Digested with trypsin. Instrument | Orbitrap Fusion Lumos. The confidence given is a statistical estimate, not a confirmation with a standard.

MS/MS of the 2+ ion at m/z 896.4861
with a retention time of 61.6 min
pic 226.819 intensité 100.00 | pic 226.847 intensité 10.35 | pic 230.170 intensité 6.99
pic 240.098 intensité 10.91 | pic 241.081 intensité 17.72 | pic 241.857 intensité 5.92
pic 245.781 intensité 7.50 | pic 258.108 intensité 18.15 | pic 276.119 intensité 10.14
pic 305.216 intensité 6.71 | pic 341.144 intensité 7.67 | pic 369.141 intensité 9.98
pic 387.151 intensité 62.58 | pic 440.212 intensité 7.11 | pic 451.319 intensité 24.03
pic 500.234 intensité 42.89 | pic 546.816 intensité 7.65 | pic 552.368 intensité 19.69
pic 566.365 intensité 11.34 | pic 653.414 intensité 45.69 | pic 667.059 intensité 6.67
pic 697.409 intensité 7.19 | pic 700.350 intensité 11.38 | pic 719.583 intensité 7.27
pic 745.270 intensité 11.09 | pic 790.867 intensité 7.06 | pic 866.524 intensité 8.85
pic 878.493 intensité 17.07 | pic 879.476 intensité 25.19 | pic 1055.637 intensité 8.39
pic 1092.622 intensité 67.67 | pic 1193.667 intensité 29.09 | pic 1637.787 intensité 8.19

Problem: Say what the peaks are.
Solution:
  451.32 y1
  552.37 y2
  653.41 y3
  866.52 y5
  1092.62 y7
  546.82 y7²⁺
  1193.67 y8
  387.15 b3
  500.23 b4
  700.35 b6
  241.08 b2-H2O
  369.14 b3-H2O
  240.10 EQ-H2O internal
  258.11 EQ internal
  341.14 PEN internal
  440.21 PENV internal
  305.22 tag ion

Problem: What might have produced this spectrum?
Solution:
* (+42.01)-SEQLVTPENVTTK(+304.21), fairly high

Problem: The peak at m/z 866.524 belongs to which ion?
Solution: m/z 866.524 is assigned as y5, that is, the last 5 residues (NVTTK), charge 1+.

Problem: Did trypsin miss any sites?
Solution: Zero missed sites.

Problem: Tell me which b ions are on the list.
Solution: b3, b4 and b6.

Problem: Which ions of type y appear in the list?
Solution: y1, y2, y3, y5, y7 and y8.